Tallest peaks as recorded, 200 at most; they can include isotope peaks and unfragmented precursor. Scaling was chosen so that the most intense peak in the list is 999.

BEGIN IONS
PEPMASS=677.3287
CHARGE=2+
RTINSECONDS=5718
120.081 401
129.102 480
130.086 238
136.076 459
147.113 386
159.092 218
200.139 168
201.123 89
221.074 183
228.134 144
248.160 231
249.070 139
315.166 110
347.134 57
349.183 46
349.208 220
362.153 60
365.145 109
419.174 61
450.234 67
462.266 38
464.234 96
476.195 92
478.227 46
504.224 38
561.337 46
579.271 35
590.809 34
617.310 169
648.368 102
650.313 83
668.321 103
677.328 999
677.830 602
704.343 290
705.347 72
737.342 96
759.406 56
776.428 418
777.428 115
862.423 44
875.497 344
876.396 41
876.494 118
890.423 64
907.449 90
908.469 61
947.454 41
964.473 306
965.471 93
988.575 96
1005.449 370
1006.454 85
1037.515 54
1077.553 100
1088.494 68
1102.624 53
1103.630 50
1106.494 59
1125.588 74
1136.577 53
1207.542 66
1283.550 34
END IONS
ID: not identified
Measured neutral mass: 1352.643 Da

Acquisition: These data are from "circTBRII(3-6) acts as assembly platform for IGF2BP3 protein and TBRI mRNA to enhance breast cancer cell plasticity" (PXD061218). Species sampled: Homo sapiens. Conditions of this sample: strain: MDA-MB-231; material: cell lysate; extract: RNA pull-down with biotinylated antisense probe, on-bead tryptic digest. Digested with trypsin. MS2 spectra: HCD, acquired on Orbitrap Exploris 480.